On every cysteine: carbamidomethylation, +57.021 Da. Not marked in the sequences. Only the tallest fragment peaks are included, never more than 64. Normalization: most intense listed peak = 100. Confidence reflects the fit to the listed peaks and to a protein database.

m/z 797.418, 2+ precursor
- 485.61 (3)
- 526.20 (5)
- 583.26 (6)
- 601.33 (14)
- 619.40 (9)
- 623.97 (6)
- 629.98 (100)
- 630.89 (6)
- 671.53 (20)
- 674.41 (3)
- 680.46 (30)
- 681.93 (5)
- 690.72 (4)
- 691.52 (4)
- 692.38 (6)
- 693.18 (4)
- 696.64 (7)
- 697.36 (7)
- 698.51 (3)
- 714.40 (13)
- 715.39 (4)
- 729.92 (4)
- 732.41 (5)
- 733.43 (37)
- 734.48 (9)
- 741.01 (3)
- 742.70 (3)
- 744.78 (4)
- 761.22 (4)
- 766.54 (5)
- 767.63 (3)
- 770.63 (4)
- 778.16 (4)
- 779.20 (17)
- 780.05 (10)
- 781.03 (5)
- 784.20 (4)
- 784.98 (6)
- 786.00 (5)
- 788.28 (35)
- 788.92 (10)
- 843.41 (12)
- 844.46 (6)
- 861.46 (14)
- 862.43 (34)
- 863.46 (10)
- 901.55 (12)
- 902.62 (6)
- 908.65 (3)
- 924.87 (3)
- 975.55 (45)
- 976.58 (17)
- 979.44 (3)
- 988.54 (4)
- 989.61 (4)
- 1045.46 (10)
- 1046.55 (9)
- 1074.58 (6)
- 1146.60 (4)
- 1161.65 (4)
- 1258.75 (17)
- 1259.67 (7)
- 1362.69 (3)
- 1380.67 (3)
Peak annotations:
- y_12²⁺, 629.98
- y_9, 975.55
- y_7, 733.43
- prec-H2O²⁺, 788.28
- y_8, 862.43
- y_13²⁺, 680.46
- y_13-H2O²⁺, 671.53
- y_9+i, 976.58
- y_12, 1258.75
- b_6-H2O, 601.33
- b_8, 861.46
- b_7-H2O, 714.40
- b_8-H2O, 843.41
- y_8+i, 863.46
- b_10, 1045.46
- y_7+i, 734.48
- b_6, 619.40
- y_12+i, 1259.67
- y_10, 1074.58
- b_7, 732.41
- y_11, 1161.65
- b_13, 1362.69
What it could be:
* SFTPSVIEPSFGIGR 99%
Molecular formula: C73H112N18O22 | Monoisotopic mass: 1592.8199 Da | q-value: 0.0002 | From protein: glycine--tRNA ligase (KP509_20G009400, A0A8T2SFW8) | Location: 528-542

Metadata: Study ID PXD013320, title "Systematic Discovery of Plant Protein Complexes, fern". Origin (species): Ceratopteris richardii. Experimental condition: run type: fraction series; material: frond extract; extract: native extract, size exclusion chromatography. Peptides were produced with trypsin as the protease. MS instrument: Orbitrap Fusion. Expect fragment mass errors of up to 0.5 m/z.